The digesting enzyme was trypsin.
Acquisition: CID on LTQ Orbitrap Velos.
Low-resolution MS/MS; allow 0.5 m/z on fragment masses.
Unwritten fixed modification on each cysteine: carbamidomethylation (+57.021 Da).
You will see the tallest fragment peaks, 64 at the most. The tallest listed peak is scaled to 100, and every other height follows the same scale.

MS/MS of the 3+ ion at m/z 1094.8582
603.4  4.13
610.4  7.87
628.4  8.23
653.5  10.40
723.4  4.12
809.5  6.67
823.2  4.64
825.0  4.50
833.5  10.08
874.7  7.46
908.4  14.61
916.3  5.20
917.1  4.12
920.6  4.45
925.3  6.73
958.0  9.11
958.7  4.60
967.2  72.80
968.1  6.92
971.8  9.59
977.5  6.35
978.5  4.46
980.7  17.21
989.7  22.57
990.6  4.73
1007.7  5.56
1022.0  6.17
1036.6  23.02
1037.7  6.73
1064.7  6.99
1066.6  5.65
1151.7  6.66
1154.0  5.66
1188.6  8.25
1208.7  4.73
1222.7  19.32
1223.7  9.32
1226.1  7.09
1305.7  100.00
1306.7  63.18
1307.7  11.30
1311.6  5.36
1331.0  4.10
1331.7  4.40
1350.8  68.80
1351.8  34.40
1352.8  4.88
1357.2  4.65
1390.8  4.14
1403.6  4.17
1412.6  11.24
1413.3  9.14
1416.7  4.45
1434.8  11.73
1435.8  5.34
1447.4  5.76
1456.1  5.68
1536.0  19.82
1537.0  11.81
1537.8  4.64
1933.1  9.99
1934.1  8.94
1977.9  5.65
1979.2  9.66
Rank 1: unknown